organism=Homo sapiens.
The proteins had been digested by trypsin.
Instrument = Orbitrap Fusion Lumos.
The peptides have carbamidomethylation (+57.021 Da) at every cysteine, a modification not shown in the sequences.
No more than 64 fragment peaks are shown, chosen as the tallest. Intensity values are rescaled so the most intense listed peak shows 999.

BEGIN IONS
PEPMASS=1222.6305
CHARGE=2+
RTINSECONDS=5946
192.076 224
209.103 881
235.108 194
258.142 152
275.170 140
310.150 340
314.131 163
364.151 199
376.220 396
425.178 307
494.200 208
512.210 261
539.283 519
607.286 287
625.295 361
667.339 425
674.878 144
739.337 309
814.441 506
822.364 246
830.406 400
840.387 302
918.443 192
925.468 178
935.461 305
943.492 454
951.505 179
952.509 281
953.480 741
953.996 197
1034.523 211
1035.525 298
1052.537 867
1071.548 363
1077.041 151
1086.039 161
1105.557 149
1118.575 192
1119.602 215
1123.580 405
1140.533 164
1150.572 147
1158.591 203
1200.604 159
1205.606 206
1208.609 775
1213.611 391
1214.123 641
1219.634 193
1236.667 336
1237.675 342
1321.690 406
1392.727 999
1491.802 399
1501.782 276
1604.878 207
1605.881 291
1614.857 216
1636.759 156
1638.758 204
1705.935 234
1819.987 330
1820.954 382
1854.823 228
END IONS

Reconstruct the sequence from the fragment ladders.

Charge 2+ and m/z 1222.6305 put the neutral mass of the precursor at 2443.246 Da.

We read the y series from the C-terminus, starting from water plus a proton (19.018):
y2 275.170: +256.152 = a gap that may be K + Q (this step gives no order)
y3 376.220: +101.050 = T
y4 539.283: +163.063 = Y
y5 667.339: +128.056 = Q
y6 830.406: +163.067 = Y
y7 943.492: +113.086 = L/I
y8 1071.548: +128.056 = Q
y9 1208.609: +137.061 = H
y10 1321.690: +113.081 = L/I
y11 1392.727: +71.037 = A
y12 1491.802: +99.075 = V
y13 1604.878: +113.076 = L/I
y14 1705.935: +101.057 = T
y15 1819.987: +114.052 = N
MH+ minus the last y ion: 624.27 = an unassigned stretch

b series, reading in from the N-terminus, initial value a proton (1.007):
b2 209.103: +208.096 = a gap that may be A + H (this step gives no order)
b3 310.150: +101.047 = T
b4 425.178: +115.028 = D
b5 512.210: +87.032 = S
b6 625.295: +113.085 = L/I
b7 739.337: +114.042 = N
b8 840.387: +101.050 = T
b9 953.480: +113.093 = L/I
b10 1052.537: +99.057 = V
b11 1123.580: +71.043 = A
b12 1236.667: +113.087 = L/I
b14 1501.782: +265.115 = a gap that may be H + Q (this step gives no order)
b15 1614.857: +113.075 = L/I

These steps get as far as <208.096>TDSLNTLVALHQLYQYT<256.152>, leaving the gaps open. I and L are not distinguished.

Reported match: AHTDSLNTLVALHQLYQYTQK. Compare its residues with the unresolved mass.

208.096 = AH (calculated 208.096)
256.152 = QK (calculated 256.154)
The peptide's calculated mass is 2443.250 Da.

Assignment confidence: 0.99
Peak identities: y2 = 275.170, y3 = 376.220, y4 = 539.283, y5 = 667.339, y6 = 830.406, y7 = 943.492, y8 = 1071.548, y9 = 1208.609, y10 = 1321.690, y11 = 1392.727, y12 = 1491.802, y13 = 1604.878, y14 = 1705.935, y15 = 1819.987, y19^2 = 1118.575, b2 = 209.103, b3 = 310.150, b4 = 425.178, b5 = 512.210, b6 = 625.295, b7 = 739.337, b8 = 840.387, b9 = 953.480, b10 = 1052.537, b11 = 1123.580, b12 = 1236.667, b14 = 1501.782, b15 = 1614.857, y2-17 = 258.142, y7-18 = 925.468, b5-18 = 494.200, b6-18 = 607.286, b8-18 = 822.364, b9-18 = 935.461, b10-18 = 1034.523, b10-17 = 1035.525, b11-18 = 1105.557, b12-17 = 1219.634, b19-17^2 = 1077.041, prec-18^2 = 1213.611, prec-17^2 = 1214.123, b12 13C = 1237.675, y13 13C = 1605.881